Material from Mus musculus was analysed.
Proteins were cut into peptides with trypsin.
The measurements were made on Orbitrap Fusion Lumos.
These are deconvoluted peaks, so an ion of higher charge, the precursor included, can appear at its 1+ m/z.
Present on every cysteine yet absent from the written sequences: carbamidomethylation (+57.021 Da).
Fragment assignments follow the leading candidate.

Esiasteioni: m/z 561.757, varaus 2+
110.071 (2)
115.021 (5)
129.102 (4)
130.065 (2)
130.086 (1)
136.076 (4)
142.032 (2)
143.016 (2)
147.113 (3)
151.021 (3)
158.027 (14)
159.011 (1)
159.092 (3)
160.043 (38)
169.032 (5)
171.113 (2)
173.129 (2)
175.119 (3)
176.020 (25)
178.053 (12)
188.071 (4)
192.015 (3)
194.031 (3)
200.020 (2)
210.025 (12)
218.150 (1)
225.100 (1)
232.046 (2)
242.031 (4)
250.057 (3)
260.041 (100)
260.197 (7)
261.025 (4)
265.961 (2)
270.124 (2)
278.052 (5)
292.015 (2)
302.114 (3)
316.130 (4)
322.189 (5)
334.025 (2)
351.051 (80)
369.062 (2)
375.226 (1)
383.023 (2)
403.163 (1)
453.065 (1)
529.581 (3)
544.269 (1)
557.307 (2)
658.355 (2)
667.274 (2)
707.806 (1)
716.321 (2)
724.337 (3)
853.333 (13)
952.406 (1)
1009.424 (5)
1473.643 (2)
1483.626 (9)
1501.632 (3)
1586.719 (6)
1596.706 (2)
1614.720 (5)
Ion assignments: y1 (175.119), y2 (322.189), y5 (667.274), y7 (853.333), y8 (952.406), y9 (1009.424), b2 (171.113)
Proposed sequence: LGVGEDDDFR (probable, 90%)
Formula: C47H71N13O19; Matched intensity: 7%; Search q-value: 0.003; Protein match: U3 small nucleolar RNA-associated protein 25 homolog (Utp25, Q8BTT6); Position in protein: 353-362; Neutral mass: 1121.499 Da